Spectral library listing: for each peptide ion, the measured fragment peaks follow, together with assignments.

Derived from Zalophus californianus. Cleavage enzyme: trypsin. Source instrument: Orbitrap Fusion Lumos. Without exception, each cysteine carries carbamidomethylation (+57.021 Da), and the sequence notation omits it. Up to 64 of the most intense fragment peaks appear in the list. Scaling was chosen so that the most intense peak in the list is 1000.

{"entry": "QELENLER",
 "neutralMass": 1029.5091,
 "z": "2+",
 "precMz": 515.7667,
 "peak_mz": [101.071,102.055,110.072,129.066,129.103,130.087,136.076,145.098,147.113,173.093,175.120,183.114,195.077,201.088,201.124,212.104,213.088,215.140,216.103,230.115,240.099,241.083,243.135,252.110,258.110,272.167,301.131,304.164,329.183,354.169,357.178,369.227,374.242,387.220,415.175,417.248,442.737,451.743,482.311,497.755,498.252,503.285,506.759,511.301,528.260,531.291,597.338,598.341,625.282,627.325,642.324,643.307,660.334,671.304,674.365,697.342,715.366,756.389,757.373,758.372,773.423,857.441,884.458,902.470],
 "RelativeIntensity": [467,352,192,529,311,128,235,220,229,337,458,92,106,69,145,255,127,85,113,181,248,111,121,116,520,68,134,149,68,81,108,301,301,80,162,158,210,66,232,68,91,210,786,378,115,582,99,162,98,66,181,171,614,68,703,74,189,92,171,375,1000,192,148,315],
 "ion": ["a1","imm(E)","","","","","","","","","y1","","","","","","","internal-EL-CO","","a2","b2-H2O","b2-NH3","internal-EL","","b2","","","y2","","b3-NH3","internal-LEN","","","","","y3","","","","","","","p-H2O 2+","","","y4","","","","","y5-H2O","y5-NH3","y5","","","","","y6-NH3","","","y6","","y7-H2O","y7"]}
Estimated confidence: strong, 90%